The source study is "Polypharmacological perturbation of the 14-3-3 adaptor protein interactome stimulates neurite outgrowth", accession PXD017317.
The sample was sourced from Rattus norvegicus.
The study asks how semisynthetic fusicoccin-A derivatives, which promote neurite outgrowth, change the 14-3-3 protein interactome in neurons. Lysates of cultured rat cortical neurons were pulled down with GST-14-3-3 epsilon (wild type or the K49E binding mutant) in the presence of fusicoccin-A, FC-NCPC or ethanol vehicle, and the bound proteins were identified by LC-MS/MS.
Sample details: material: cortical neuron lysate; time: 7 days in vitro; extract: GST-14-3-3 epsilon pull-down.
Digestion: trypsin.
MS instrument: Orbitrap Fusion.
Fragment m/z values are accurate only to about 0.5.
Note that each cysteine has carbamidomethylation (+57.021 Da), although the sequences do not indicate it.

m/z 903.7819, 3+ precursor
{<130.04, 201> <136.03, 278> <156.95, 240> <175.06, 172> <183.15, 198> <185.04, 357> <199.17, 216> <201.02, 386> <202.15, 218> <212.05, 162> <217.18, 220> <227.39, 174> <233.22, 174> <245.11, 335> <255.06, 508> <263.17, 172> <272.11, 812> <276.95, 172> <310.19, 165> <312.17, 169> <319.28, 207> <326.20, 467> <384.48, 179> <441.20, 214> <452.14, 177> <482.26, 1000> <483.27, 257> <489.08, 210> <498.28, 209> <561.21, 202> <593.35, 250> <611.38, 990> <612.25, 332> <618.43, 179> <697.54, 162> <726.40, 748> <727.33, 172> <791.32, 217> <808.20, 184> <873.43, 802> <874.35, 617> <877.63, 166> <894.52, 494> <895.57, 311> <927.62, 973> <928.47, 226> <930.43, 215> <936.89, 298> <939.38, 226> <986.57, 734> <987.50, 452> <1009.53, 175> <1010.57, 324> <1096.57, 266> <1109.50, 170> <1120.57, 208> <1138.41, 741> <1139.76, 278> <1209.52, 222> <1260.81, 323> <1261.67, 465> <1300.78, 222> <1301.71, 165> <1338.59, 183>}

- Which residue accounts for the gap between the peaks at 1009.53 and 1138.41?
  That is a gap of 128.88, so it matches glutamate (E) (residue mass 129.04).

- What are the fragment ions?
  175.06 y1, 272.11 y2, 482.26 y4, 611.38 y5, 726.40 y6, 873.43 y7, 986.57 y8, 1300.78 y11, 185.04 b2, 894.52 b9, 1009.53 b10, 1138.41 b11, 1209.52 b12, 1338.59 b13, 593.35 y5-H2O, 1120.57 b11-H2O, 483.27 y4 isotope, 612.25 y5 isotope, 727.33 y6 isotope, 895.57 b9 isotope, 987.50 y8 isotope, 1301.71 y11 isotope

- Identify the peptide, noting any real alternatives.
  SPVPLDDGIDEAEASNLLFDEPIPR
Confidence: firm, 99%
Other candidates: none in contention

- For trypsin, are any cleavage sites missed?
  Zero missed sites.